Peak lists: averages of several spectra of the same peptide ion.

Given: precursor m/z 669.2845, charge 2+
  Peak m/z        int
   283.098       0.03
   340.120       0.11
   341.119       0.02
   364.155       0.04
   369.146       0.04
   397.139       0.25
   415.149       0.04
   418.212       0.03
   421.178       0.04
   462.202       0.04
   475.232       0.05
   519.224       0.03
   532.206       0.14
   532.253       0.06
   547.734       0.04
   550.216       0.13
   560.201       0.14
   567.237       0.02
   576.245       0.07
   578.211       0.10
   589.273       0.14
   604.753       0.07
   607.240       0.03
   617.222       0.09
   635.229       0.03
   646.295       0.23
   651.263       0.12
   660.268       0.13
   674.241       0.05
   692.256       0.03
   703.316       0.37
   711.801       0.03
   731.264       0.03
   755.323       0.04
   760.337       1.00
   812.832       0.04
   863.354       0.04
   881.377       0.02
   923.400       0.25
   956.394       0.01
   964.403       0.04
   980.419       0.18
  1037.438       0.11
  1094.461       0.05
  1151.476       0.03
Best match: EGGGGGYGGGGGGGWR - 0.99
Modified residues: none | Elemental formula: C55H76N20O20 | Share of listed intensity explained: 86% | Residues whose order the peaks leave open: G14-R16
Labelled peaks: 760.337 is y9, 703.316 is y8, 923.400 is y10, 397.139 is b6-H2O, 646.295 is y7, 980.419 is y11, 560.201 is b7-H2O, 589.273 is y6, 660.268 is p-H2O^2, 550.216 is a7, 1037.438 is y12, 340.120 is b5-H2O, 578.211 is b7, 617.222 is b8-H2O, 576.245 is y14^2, 604.753 is y15^2, 532.253 is y5, 1094.461 is y13, 475.232 is y4, 674.241 is b9-H2O, 547.734 is y13^2, 415.149 is b6, 462.202 is y10^2, 731.264 is b10-H2O, 607.240 is a8, 692.256 is b9, 519.224 is y12^2, 1151.476 is y14, 635.229 is b8, 283.098 is b4-H2O, 418.212 is y3, 341.119 is b5-H2O M+1

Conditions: Sample from Zea mays. Frag. method: CID.